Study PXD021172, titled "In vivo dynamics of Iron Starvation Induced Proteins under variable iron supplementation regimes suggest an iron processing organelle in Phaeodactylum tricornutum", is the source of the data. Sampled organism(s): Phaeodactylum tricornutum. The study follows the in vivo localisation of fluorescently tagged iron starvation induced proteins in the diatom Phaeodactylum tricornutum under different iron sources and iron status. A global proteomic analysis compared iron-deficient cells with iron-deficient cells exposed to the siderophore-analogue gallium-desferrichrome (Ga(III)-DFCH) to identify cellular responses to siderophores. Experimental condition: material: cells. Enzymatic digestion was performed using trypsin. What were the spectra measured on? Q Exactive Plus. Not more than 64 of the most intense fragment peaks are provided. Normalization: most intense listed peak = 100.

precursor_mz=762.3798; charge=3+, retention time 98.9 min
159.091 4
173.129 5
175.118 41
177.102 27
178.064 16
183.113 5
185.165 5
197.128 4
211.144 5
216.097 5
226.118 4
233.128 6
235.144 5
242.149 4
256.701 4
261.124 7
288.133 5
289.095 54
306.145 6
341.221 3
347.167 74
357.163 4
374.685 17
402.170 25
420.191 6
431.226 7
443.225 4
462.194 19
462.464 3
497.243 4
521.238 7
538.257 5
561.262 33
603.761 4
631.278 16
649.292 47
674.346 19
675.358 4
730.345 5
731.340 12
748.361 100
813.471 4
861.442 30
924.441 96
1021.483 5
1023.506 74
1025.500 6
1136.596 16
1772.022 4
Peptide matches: {"(cam)-FTNTQVIC(cam)QIVYSLVDGDR": "moderate"}
Marked peaks: 748.361 is b6, 924.441 is y8, 1023.506 is y9, 347.167 is y3, 289.095 is int(C(cam)Q), 649.292 is b5, 175.118 is y1, 561.262 is y5, 861.442 is b7, 177.102 is a1, 674.346 is y6, 462.194 is y4, 631.278 is b5-H2O, 1136.596 is y10, 731.340 is b6-NH3, 521.238 is b4, 306.145 is b2, 420.191 is b3, 1021.483 is b8, 730.345 is b6-H2O, 216.097 is int(TN), 288.133 is b2-H2O, 443.225 is int(NTQV), 242.149 is int(QI)